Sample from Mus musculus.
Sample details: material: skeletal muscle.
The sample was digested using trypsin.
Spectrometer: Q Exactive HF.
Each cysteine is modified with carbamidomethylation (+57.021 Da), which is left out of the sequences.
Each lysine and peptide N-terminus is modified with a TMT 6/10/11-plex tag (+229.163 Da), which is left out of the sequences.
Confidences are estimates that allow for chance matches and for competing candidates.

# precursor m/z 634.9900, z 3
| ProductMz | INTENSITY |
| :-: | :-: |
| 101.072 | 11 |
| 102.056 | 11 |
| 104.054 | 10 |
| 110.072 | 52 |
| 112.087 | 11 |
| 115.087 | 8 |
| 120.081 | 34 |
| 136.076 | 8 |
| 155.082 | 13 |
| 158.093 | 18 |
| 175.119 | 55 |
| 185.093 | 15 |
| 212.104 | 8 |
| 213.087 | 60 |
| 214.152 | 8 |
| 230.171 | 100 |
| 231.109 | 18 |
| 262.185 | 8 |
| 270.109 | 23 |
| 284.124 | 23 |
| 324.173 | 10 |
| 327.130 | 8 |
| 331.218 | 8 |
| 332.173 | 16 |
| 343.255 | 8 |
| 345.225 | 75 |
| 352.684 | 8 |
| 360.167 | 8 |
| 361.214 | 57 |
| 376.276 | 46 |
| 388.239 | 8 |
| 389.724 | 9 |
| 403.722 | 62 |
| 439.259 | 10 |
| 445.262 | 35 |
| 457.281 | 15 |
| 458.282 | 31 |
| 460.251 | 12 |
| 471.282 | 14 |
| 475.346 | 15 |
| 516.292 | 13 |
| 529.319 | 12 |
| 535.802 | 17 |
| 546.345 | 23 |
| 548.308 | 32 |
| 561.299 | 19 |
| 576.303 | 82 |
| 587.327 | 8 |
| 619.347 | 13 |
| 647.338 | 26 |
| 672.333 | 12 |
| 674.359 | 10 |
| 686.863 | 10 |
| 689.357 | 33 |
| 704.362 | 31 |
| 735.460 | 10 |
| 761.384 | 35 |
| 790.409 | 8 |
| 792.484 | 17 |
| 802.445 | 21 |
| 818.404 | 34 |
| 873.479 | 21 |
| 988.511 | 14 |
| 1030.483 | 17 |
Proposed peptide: TGGMAGGGPDALQTDGLR
Certainty: 99%
Other possibilities: n/a
Bonds covered: 16 of 17
Organism: Mus musculus
Neutral mass: 1901.948 Da
Order taken from the database: G16-L17
Peak assignments: 230.17: cleaved tag; 576.30: b4; 345.23: y3; 175.12: y1; 761.38: b7; 445.26: b3; 818.40: b8; 689.36: y6; 548.31: a4; 704.36: b6; 647.34: b5; 270.11: int(GPD); 284.12: int(PDA); 873.48: y8; 802.45: y7; 561.30: y5; 158.09: y1-NH3; 1030.48: b10; 988.51: y9; 619.35: a5; 672.33: y6-NH3; 460.25: y4; 101.07: immonium Q; 112.09: immonium R-NH3; 104.05: immonium M; 212.10: int(GGP); 327.13: int(GGPD); 790.41: a8; 388.24: b2; 331.22: b1